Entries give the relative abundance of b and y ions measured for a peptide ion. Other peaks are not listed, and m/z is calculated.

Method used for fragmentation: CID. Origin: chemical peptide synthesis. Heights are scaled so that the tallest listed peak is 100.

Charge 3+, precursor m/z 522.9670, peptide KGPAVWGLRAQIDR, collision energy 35
175.119 3 y1+;
464.770 3 y8++;
557.809 8 y9++;
602.326 1 y5+;
607.344 9 y10++;
642.862 3 y11++;
691.389 31 y12++;
696.891 16 b13++;
719.899 100 y13++

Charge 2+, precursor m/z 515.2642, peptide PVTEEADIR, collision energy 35
175.119 7 y1+;
197.128 15 b2+;
288.203 100 y2+;
298.176 6 b3+;
366.680 1 y6++;
403.230 4 y3+;
417.204 4 y7++;
427.219 7 b4+;
466.738 3 y8++;
474.267 13 y4+;
556.261 8 b5+;
603.310 12 y5+;
627.298 5 b6+;
732.352 13 y6+;
742.325 90 b7+;
833.400 86 y7+;
855.409 3 b8+;
932.468 6 y8+

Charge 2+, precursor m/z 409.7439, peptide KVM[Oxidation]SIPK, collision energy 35
147.113 18 y1+;
228.171 6 b2+;
244.166 91 y2+;
345.696 6 y6++;
357.250 6 y3+;
375.206 6 b3+;
444.282 12 y4+;
575.322 100 b5+;
591.317 41 y5+;
672.375 21 b6+;
690.385 76 y6+

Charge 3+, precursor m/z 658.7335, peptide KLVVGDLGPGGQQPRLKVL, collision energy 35
231.170 5 y2+;
242.186 3 b2+;
306.689 2 b6++;
341.255 9 b3+;
359.265 2 y3+;
363.255 3 y6++;
440.323 15 b4+;
468.779 3 b10++;
472.349 1 y4+;
497.345 5 b5+;
519.825 3 y9++;
548.335 1 y10++;
561.319 5 b12++;
596.862 16 y11++;
612.372 19 b6+;
625.349 20 b13++;
628.450 3 y5+;
673.875 3 b14++;
681.914 55 y13++;
725.503 40 y6+;
739.428 10 y14++;
751.926 14 b15++;
767.939 64 y15++;
782.477 17 b8+;
808.468 14 b16++;
817.473 76 y16++;
853.562 9 y7+;
867.007 100 y17++;
872.515 69 b17++;
922.049 8 b18++;
923.549 86 y18++;
936.551 4 b10+;
981.620 2 y8+;
993.573 3 b11+;
1038.642 2 y9+;
1095.663 2 y10+;
1121.631 4 b12+;
1192.716 4 y11+;
1249.738 5 y12+

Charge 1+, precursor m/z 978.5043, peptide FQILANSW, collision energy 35
389.218 5 b3+;
477.209 3 y4+;
502.302 3 b4+;
573.340 12 b5+;
590.293 7 y5+;
687.382 9 b6+;
703.377 8 y6+;
774.414 100 b7+

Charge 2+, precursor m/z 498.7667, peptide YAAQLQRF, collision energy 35
166.086 12 y1+;
235.108 9 b2+;
306.145 4 b3+;
322.187 6 y2+;
381.716 5 y6++;
416.227 100 b7++;
417.235 25 y7++;
434.203 11 b4+;
450.246 9 y3+;
547.287 5 b5+;
563.330 8 y4+;
675.346 2 b6+;
691.389 6 y5+;
762.426 9 y6+;
831.447 10 b7+;
833.463 2 y7+

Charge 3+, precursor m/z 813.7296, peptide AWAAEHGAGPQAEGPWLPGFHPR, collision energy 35
258.124 3 b2+;
272.172 5 y2+;
355.690 11 y6++;
397.683 3 b8++;
400.198 1 b4+;
409.231 4 y3+;
412.232 2 y7++;
426.193 3 b9++;
474.720 1 b10++;
505.272 2 y8++;
529.241 8 b5+;
538.749 4 b11++;
553.798 17 y9++;
556.299 5 y4+;
574.268 10 b12++;
582.309 18 y10++;
613.320 6 y5+;
638.789 5 b13++;
646.830 3 y11++;
666.299 7 b6+;
667.300 6 b14++;
682.349 7 y12++;
710.373 100 y6+;
715.826 8 b15++;
723.321 8 b7+;
746.378 6 y13++;
794.358 17 b8+;
823.457 13 y7+;
851.379 12 b9+;
858.934 5 y16++;
865.408 26 b17++;
887.445 8 y17++;
942.445 3 b19++;
948.432 4 b10+;
955.974 18 y18++;
1009.537 4 y8+;
1015.979 2 b20++;
1020.495 9 y19++;
1056.014 4 y20++;
1076.491 6 b11+;
1084.508 19 b21++;
1091.532 15 y21++;
1106.589 14 y9+;
1133.035 3 b22++;
1147.528 7 b12+;
1163.611 11 y10+;
1184.572 1 y22++;
1276.571 15 b13+;
1292.653 3 y11+;
1333.592 13 b14+;
1616.724 2 b16+;
1729.808 6 b17+

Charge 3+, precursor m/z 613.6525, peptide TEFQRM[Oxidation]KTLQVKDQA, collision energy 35
231.098 27 b2+;
333.140 5 y3+;
378.166 9 b3+;
451.751 5 y8++;
461.235 27 y4+;
469.232 36 b7++;
506.225 5 b4+;
515.798 27 y9++;
519.755 59 b8++;
560.304 45 y5+;
576.298 18 b9++;
640.327 18 b10++;
662.326 9 b5+;
667.366 14 y11++;
688.362 27 y6+;
689.861 73 b11++;
731.396 14 y12++;
753.909 50 b12++;
801.446 36 y7+;
804.930 100 y13++;
809.361 14 b6+;
811.422 59 b13++;
875.451 9 b14++;
902.494 23 y8+;
937.456 23 b7+

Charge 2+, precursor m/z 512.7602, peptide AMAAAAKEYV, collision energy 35
203.085 23 b2+;
274.122 23 b3+;
281.150 17 y2+;
340.684 8 y6++;
345.159 24 b4+;
372.689 1 b8++;
410.192 4 y3+;
411.721 14 y8++;
416.196 32 b5+;
454.221 34 b9++;
477.242 5 y9++;
487.233 27 b6+;
538.287 24 y4+;
609.324 62 y5+;
615.328 7 b7+;
680.361 63 y6+;
744.371 50 b8+;
751.398 42 y7+;
822.436 81 y8+;
907.434 100 b9+

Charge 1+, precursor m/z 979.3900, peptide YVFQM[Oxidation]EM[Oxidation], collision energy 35
295.096 2 y2+;
410.207 6 b3+;
442.131 39 y3+;
538.266 10 b4+;
570.190 24 y4+;
685.301 36 b5+;
717.258 100 y5+;
814.344 60 b6+;
816.327 2 y6+

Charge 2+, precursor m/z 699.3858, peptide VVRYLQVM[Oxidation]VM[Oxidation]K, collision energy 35
294.148 38 y2+;
355.245 23 b3+;
393.217 23 y3+;
503.281 54 b8++;
518.309 15 b4+;
540.252 46 y4+;
552.815 46 b9++;
600.317 31 y9++;
626.333 62 b10++;
631.393 54 b5+;
639.320 38 y5+;
649.852 15 y10++;
759.451 62 b6+;
767.379 23 y6+;
858.520 100 b7+;
880.463 23 y7+;
1005.555 69 b8+;
1043.526 23 y8+;
1104.623 85 b9+;
1251.659 46 b10+

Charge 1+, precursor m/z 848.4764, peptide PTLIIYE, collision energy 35
311.124 4 y2+;
312.192 13 b3+;
424.208 3 y3+;
425.276 48 b4+;
537.292 5 y4+;
538.360 51 b5+;
650.376 1 y5+;
701.423 100 b6+